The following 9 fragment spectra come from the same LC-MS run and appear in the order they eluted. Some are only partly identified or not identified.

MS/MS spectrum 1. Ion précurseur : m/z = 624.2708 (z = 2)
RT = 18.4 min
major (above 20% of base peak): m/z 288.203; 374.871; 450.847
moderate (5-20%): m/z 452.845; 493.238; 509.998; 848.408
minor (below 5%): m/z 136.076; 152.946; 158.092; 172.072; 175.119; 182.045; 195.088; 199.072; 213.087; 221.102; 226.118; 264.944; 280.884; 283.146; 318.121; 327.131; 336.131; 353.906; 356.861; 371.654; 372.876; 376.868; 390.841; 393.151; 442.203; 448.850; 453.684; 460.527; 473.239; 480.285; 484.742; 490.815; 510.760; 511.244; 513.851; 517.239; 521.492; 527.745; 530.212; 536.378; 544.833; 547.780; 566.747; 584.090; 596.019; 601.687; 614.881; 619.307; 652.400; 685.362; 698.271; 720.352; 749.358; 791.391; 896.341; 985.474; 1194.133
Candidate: DM[Oxidation]HGATSEDLR
Confidence: almost certain, 98%
Runners-up: none found
Mods: oxidation on M2
Peak assignments: 288.203 [y2], 848.408 [y8], 493.238 [y9++], 175.119 [y1], 791.391 [y7], 336.131 [b3-CH4SO], 720.352 [y6], 985.474 [y9], 619.307 [y5], 199.072 [b2-CH4SO], 896.341 [b9-CH4SO], 158.092 [y1-NH3], 393.151 [b4-CH4SO]

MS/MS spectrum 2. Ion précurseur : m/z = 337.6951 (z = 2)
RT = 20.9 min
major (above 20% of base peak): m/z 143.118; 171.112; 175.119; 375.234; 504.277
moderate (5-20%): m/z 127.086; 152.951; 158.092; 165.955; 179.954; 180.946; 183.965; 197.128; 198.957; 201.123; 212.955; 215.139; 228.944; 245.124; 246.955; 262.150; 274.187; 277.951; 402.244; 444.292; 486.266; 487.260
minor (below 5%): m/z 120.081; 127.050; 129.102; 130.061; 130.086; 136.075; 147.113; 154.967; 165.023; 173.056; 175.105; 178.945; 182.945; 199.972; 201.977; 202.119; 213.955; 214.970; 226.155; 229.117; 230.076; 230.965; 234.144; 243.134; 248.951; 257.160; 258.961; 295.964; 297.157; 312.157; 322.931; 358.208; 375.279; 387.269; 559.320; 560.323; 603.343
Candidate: no confident match

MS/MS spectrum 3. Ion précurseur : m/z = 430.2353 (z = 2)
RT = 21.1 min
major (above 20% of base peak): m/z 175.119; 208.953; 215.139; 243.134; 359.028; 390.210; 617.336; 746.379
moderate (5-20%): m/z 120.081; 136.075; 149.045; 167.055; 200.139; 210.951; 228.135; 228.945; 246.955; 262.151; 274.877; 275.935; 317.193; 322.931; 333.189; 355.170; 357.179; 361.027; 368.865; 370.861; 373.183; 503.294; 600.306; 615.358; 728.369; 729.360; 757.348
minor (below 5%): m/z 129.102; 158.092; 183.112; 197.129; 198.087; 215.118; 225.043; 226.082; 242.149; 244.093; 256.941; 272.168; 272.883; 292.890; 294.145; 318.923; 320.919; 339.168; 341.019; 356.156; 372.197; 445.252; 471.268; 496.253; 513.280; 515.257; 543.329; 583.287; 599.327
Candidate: LENIQSR
Confidence: almost certain, 98%
Runners-up: none found
Mods: none
Peak assignments: 617.336 [y5], 215.139 [a2], 746.379 [y6], 175.119 [y1], 390.210 [y3], 243.134 [b2], 503.294 [y4], 262.151 [y2], 200.139 [NI-CO internal], 373.183 [y3-NH3], 600.306 [y5-NH3], 729.360 [y6-NH3], 728.369 [y6-H2O], 357.179 [b3], 228.135 [NI internal], 599.327 [y5-H2O], 244.093 [EN internal], 339.168 [b3-H2O], 226.082 [EN-H2O internal], 158.092 [y1-NH3], 242.149 [IQ internal], 372.197 [y3-H2O]

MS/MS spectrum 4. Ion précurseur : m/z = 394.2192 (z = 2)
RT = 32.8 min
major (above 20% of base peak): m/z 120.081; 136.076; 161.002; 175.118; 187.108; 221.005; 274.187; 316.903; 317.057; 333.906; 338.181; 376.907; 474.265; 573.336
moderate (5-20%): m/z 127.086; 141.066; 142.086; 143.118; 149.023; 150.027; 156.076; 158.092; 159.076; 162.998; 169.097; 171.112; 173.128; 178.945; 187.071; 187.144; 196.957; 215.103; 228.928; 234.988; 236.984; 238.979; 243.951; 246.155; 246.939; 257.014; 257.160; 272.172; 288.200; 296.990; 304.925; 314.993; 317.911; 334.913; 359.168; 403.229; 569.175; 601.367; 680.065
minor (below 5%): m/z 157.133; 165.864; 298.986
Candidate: DVVAEVR
Confidence: highly likely, 85%
Runners-up: none found
Mods: none
Peak assignments: 187.108 [a2], 573.336 [y5], 175.118 [y1], 474.265 [y4], 274.187 [y2], 215.103 [b2], 403.229 [y3], 158.092 [y1-NH3], 257.160 [y2-NH3]

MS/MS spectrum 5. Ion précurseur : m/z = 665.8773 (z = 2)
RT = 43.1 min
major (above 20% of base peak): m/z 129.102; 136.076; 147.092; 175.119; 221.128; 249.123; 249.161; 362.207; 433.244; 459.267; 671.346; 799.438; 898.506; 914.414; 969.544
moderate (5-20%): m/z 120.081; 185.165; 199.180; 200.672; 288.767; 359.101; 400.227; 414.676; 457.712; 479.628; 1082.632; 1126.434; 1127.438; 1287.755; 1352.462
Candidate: unidentified

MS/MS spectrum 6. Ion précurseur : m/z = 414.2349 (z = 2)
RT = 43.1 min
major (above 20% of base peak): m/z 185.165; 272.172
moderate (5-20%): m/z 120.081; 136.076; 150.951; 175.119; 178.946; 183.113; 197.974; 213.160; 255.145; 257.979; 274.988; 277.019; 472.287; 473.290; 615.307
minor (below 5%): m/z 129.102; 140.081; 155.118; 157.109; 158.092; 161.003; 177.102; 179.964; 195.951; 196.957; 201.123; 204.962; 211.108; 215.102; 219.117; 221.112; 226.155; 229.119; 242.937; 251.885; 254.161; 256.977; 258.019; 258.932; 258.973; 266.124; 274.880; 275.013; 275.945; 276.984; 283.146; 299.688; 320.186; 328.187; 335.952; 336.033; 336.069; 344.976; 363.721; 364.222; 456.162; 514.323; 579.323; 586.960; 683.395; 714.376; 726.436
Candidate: LVDIDPR
Confidence: about even, 50%
Runners-up: none found
Peak assignments: 272.172 [y2], 185.165 [a2], 175.119 [y1], 615.307 [y5], 255.145 [y2-NH3], 213.160 [b2], 201.123 [DI-CO internal], 328.187 [b3], 229.119 [DI internal], 714.376 [y6], 254.161 [y2-H2O], 215.102 [VD internal], 158.092 [y1-NH3], 157.109 [y1-H2O]

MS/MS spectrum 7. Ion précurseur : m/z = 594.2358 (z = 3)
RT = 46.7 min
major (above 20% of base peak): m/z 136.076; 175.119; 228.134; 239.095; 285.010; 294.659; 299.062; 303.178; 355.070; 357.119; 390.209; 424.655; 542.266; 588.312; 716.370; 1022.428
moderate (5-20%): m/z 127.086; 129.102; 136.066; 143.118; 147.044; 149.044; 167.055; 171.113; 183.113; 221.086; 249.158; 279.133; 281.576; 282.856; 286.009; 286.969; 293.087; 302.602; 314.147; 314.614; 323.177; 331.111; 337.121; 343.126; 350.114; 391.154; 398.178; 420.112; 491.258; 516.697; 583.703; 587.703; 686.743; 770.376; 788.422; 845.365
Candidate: no peptide assigned

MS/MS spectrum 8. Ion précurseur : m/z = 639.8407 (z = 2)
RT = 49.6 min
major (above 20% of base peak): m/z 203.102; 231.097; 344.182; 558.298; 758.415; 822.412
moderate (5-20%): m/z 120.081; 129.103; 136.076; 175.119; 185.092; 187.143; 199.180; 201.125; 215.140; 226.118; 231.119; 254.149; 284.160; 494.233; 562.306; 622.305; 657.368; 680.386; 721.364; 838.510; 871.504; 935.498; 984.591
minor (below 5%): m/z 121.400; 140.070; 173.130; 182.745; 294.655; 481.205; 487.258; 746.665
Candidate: TELLTVAQTM[Oxidation]R
Confidence: highly likely, 90%
Runners-up: none found
Mods: oxidation on M10
Peak assignments: 231.097 [b2], 758.415 [y7-CH4SO], 203.102 [a2], 344.182 [b3], 822.412 [y7], 558.298 [y5-CH4SO], 657.368 [y6-CH4SO], 871.504 [y8-CH4SO], 175.119 [y1], 215.140 [LT internal], 935.498 [y8], 721.364 [y6], 201.125 [TV internal], 187.143 [LT-CO internal], 173.130 [TV-CO internal]

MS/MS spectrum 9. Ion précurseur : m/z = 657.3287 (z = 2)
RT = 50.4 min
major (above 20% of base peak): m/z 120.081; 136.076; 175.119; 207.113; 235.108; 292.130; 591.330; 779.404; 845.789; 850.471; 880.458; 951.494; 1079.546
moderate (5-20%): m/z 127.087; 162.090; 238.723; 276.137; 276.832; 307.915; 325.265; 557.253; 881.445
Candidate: SFGAATSTPTAFR
Confidence: almost certain, 99%
Runners-up: none found
Mods: none
Peak assignments: 207.113 [a2], 292.130 [b3], 880.458 [y8], 120.081 [F immonium], 951.494 [y9], 1079.546 [y11], 779.404 [y7], 175.119 [y1], 235.108 [b2], 591.330 [y5], 276.137 [FGA internal]

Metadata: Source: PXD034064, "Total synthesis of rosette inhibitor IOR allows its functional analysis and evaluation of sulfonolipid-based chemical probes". Digestion of the proteins employed trypsin.